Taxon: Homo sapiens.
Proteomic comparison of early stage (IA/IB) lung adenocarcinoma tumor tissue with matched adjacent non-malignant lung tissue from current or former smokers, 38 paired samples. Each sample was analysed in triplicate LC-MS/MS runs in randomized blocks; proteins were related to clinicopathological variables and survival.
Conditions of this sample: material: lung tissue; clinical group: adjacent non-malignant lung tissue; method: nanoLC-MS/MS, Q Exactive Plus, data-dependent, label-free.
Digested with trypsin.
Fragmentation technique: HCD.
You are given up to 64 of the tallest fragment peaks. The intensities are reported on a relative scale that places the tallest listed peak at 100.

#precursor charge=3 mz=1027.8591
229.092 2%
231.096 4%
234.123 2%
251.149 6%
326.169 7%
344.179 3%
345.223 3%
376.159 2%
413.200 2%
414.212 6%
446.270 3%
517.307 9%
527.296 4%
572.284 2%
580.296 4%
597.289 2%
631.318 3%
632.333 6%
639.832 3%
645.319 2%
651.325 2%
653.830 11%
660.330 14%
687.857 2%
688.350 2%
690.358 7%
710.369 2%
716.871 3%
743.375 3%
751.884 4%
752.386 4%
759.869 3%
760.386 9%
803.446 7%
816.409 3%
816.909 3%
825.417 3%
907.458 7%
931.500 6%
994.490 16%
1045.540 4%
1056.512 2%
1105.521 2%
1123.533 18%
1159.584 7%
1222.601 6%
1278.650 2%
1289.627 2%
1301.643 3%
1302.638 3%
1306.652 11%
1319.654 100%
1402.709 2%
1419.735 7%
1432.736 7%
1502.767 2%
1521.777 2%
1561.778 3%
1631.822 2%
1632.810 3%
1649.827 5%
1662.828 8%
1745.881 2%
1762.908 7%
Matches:
1. IHYLYLQNNFITELPVESFQN(deam)ATGLR 99%
Theoretical neutral mass: 3080.5607 Da; Precursor mass error: -1.7 ppm; Organism: Homo sapiens; Stretches of unproven order: I1-H2, G24-R26
Peak labels: 1319.654 (y(12)); 1123.533 (y(10)); 994.490 (y(9)); 660.330 (y(12)++); 1306.652 (b(10)); 653.830 (b(10)++); 517.307 (y(5)); 760.386 (y(7)); 1662.828 (y(15)); 1419.735 (b(11)); 690.358 (b(5)); 803.446 (b(6)); 907.458 (y(8)); 1432.736 (y(13)); 326.169 (internal-PVE); 1159.584 (b(9)); 1762.908 (b(14)); 1222.601 (y(11)); 632.333 (y(6)); 931.500 (b(7)); 251.149 (b(2)); 414.212 (b(3)); 1649.827 (b(13)); 231.096 (internal-TE); 580.296 (b(9)++); 527.296 (b(4)); 752.386 (b(12)-NH3++); 751.884 (b(12)-H2O++); 1045.540 (b(8)); 1561.778 (y(14)); 825.417 (b(13)++); 345.223 (y(3)); 1302.638 (y(12)-H2O isotope); 1301.643 (y(12)-H2O); 816.909 (b(13)-NH3++); 344.179 (internal-ITE); 1632.810 (b(13)-NH3); 716.871 (y(13)++); 446.270 (y(4)); 816.409 (b(13)-H2O++); 1631.822 (b(13)-H2O); 229.092 (internal-NN); 376.159 (internal-NNF); 1105.521 (y(10)-H2O); 1289.627 (b(10)-NH3); 645.319 (b(10)-NH3++); 413.200 (internal-PVES); 1402.709 (b(11)-NH3); 710.369 (b(11)++); 651.325 (y(12)-H2O++); 1745.881 (b(14)-NH3); 1502.767 (b(12)-H2O); 1278.650 (a(10))